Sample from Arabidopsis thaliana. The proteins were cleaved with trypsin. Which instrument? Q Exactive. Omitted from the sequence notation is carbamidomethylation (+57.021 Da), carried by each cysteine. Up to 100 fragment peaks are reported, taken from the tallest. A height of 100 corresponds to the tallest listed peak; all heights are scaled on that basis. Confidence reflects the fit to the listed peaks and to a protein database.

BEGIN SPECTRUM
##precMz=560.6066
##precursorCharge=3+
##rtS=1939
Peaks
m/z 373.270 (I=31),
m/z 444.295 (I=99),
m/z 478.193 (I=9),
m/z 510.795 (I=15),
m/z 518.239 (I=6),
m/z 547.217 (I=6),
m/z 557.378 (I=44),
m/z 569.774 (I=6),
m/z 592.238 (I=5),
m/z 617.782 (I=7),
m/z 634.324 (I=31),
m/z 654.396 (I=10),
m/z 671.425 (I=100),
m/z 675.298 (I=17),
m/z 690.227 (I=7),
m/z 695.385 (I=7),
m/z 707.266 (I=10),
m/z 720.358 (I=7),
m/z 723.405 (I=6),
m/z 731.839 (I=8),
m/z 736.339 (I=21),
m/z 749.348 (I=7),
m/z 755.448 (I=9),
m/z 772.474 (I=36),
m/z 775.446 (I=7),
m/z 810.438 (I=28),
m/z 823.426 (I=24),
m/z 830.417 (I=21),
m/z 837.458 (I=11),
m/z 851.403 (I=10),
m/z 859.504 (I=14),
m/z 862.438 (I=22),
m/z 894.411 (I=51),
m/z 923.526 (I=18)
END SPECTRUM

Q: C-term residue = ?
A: Arginine, symbol R.

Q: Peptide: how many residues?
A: 15 residues in total.

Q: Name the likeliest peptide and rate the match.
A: NDNTFDNSTNIAVVR - near certain

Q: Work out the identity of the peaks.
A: y6 at 671.425, y4 at 444.295, y5 at 557.378, y7 at 772.474, y8 at 859.504, b6 at 707.266, y6-NH3 at 654.396, DNTF internal at 478.193, y7-NH3 at 755.448, b5 at 592.238

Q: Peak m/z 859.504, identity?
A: m/z 859.504 is identified as y8, representing the last 8 residues (STNIAVVR), charge 1+.

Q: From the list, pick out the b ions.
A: b5 and b6.

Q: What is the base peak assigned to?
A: m/z 671.425, ion y6, the last 6 residues (NIAVVR), charge 1+.

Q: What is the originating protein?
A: Uncharacterized methyltransferase At2g41040, chloroplastic (At2g41040, Q0WPT7), residues 230 to 244.